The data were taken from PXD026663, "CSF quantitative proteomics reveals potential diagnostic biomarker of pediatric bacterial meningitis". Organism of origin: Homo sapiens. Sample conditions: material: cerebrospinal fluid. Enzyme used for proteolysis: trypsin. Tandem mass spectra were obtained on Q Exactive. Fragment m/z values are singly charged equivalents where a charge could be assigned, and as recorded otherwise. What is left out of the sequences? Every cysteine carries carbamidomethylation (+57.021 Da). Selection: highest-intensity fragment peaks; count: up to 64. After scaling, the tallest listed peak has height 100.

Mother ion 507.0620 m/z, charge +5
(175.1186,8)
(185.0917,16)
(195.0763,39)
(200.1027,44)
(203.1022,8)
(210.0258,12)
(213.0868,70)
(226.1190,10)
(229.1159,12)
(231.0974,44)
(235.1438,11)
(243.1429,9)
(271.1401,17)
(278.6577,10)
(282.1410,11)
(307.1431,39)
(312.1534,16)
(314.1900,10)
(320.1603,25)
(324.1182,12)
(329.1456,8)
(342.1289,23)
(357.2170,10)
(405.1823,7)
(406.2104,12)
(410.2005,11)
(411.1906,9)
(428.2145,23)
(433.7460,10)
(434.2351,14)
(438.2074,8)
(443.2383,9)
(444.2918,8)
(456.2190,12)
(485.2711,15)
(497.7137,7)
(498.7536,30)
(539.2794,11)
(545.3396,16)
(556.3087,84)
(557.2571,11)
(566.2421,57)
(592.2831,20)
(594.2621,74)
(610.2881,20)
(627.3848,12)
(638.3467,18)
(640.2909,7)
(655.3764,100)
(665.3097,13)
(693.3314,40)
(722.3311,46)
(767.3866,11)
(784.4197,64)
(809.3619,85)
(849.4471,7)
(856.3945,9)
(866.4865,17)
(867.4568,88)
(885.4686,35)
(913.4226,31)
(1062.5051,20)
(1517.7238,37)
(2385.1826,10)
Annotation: nothing assigned
Assignment: no peptide assigned